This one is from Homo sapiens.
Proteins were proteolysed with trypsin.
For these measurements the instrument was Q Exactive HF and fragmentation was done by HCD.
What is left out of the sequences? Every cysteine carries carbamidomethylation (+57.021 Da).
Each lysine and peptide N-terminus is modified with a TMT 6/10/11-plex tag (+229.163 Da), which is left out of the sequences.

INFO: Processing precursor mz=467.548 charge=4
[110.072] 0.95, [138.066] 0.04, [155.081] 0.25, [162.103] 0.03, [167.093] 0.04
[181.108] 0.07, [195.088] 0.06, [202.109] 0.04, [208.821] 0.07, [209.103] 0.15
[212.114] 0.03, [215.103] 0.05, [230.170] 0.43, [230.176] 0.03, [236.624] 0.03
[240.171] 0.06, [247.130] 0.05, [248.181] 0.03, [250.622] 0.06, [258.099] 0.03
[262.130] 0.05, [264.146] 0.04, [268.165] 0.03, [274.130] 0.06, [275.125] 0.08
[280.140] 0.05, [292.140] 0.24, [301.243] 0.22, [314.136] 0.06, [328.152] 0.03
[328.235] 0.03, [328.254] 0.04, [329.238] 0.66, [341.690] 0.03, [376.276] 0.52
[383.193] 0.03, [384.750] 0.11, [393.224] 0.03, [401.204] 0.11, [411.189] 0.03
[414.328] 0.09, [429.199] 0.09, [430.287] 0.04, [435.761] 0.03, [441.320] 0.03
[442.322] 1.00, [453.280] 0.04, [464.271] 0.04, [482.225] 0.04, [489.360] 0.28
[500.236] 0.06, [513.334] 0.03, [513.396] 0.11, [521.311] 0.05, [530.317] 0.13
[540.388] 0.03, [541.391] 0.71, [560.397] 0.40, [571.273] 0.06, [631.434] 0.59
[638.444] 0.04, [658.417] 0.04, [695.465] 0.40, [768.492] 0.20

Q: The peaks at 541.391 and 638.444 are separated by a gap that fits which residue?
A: Peak-to-peak difference 97.053; matches proline (P), residue mass 97.053.

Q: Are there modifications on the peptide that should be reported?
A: No modifications to list.

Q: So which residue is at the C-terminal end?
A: Lysine, written K.

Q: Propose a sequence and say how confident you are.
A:
1. VLVPGIPGHHAAIK (99%)

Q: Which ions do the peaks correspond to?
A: imm. H 110.072 | PG internal 155.081 | GH-28 internal 167.093 | HA-28 internal 181.108 | GH internal 195.088 | HA internal 209.103 | whole tag 230.170 | HH-28 internal 247.130 | PGI internal 268.165 | HH internal 275.125 | HAA internal 280.140 | PGH internal 292.140 | a1 301.243 | b1 329.238 | y1 376.276 | y5^2 384.750 | HAAI internal 393.224 | a2 414.328 | PGHH internal 429.199 | b2 442.322 | y6^2 453.280 | y2 489.360 | PGHHA internal 500.236 | a3 513.396 | y8^2 530.317 | b3 541.391 | y3 560.397 | PGHHAA internal 571.273 | y4 631.434 | b4 638.444 | b5 695.465 | y5 768.492

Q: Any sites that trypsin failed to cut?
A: No.